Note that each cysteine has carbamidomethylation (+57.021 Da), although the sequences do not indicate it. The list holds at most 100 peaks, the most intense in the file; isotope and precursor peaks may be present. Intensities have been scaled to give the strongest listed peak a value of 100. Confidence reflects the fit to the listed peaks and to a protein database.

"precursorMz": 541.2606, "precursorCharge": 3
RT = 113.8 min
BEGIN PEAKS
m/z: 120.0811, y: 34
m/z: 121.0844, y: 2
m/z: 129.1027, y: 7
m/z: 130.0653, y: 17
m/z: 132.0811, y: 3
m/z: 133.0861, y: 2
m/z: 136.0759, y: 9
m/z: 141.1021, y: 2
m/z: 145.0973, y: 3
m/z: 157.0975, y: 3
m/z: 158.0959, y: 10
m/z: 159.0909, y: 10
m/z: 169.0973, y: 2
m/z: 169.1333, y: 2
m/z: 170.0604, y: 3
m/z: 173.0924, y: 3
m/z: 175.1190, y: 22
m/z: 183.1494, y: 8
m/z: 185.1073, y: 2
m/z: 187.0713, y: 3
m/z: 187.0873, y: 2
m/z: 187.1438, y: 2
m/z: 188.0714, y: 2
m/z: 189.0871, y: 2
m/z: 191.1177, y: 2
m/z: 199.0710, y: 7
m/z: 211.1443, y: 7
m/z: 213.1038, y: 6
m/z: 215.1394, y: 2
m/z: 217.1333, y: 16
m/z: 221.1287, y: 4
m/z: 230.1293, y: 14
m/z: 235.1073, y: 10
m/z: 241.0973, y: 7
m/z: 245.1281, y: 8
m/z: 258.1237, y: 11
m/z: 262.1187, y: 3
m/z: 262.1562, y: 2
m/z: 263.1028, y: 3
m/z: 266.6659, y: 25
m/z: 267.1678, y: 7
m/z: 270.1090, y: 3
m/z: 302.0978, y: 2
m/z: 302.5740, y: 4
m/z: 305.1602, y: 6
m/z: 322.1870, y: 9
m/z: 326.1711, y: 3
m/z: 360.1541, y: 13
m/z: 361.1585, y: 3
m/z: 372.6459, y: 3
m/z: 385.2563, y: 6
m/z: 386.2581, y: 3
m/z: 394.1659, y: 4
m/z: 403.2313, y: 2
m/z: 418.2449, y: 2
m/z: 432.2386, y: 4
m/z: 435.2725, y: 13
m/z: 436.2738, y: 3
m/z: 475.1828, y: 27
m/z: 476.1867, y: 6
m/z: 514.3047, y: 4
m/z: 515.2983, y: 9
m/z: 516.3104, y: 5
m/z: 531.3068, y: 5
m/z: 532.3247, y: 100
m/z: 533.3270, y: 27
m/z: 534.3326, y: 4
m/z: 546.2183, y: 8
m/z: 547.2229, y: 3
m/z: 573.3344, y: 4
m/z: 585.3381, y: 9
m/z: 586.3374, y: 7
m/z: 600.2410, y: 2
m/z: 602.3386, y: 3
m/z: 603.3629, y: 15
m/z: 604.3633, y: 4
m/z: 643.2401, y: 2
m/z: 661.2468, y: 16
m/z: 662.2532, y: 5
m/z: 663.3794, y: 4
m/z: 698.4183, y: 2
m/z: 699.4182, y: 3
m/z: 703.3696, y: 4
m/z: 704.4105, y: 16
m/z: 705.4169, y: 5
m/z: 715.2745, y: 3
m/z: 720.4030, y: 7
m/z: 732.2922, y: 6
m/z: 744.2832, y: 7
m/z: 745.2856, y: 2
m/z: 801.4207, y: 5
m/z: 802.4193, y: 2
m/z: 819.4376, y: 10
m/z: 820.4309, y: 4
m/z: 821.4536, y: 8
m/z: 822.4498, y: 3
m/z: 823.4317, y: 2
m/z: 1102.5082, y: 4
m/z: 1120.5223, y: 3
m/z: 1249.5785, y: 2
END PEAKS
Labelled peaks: 175.12 y1; 322.19 y2; 435.27 y3; 532.32 y4; 266.67 y4^2+; 603.36 y5; 704.41 y6; 819.44 y7; 1120.52 y10; 258.12 b2; 732.29 b6; 305.16 y2-NH3; 418.24 y3-NH3; 515.30 y4-NH3; 801.42 y7-H2O; 1102.51 y10-H2O; 1249.58 y11-H2O; 230.13 a2; 141.10 AP-CO internal; 145.10 TA-CO internal; 169.10 AP internal; 173.09 TA internal; 183.15 PL-CO internal; 187.07 DA internal; 211.14 PL internal; 217.13 PF-CO internal; 235.11 FD-CO internal; 245.13 PF internal; 263.10 FD internal; 302.10 DDA internal; 360.15 PFD internal; 475.18 PFDD internal; 546.22 PFDDA internal; 661.25 PFDDAD internal; 120.08 imm. F; 159.09 imm. W; 121.08 imm. F M+1; 267.17 y4^2+ M+1; 361.16 PFD internal M+1; 436.27 y3 M+1; 476.19 PFDD internal M+1; 533.33 y4 M+1; 534.33 y4 M+2; 547.22 PFDDA internal M+1; 604.36 y5 M+1; 662.25 PFDDAD internal M+1; 705.42 y6 M+1; 802.42 y7-H2O M+1
Leading candidate: WAPFDDADTAPLFR [0.99]
Formula: C76H104N18O22
Calculated monoisotopic mass: 1620.7573 Da
Error: +1.7 ppm
Bond coverage: 10 of 13
Observed mass: 1620.760 Da
Stretches of unproven order: W1-A2, P3-F4

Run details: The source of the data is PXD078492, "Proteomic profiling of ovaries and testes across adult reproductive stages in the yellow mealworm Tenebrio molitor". The material is from Tenebrio molitor. Sample details: material: ovary; time: 1 days post-eclosion. Cleaved with trypsin. Measured on Q Exactive HF (HCD).